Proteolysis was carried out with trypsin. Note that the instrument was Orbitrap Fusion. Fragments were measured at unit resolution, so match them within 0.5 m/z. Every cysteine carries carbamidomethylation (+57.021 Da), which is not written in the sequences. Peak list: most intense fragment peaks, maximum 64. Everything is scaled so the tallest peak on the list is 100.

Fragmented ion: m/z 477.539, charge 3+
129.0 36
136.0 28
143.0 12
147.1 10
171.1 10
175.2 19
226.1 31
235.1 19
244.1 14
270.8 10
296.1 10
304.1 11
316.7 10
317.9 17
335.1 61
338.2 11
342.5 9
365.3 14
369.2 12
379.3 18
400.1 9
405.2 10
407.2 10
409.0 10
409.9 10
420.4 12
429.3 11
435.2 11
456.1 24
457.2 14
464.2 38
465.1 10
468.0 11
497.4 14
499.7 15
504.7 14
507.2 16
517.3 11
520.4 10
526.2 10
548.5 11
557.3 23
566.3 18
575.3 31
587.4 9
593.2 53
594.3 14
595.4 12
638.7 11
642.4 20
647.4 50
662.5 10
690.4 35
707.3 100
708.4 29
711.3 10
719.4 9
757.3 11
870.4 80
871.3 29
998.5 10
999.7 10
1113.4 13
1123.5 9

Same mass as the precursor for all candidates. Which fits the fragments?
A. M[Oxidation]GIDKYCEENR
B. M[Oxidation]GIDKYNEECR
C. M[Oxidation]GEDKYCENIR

The answer is M[Oxidation]GIDKYNEECR, option B. Matches (b and y ions) = 11 for A, 14 for B and 2 for C.

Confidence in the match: 99%
Labelled peaks: 136.0 -> Y immonium, 175.2 -> y1, 335.1 -> y2, 464.2 -> y3, 465.1 -> y3 isotope, 499.7 -> y7^2, 557.3 -> y8^2, 593.2 -> y4, 594.3 -> y4 isotope, 642.4 -> y10^2, 707.3 -> y5, 708.4 -> y5 isotope, 870.4 -> y6, 871.3 -> y6 isotope, 998.5 -> y7, 1113.4 -> y8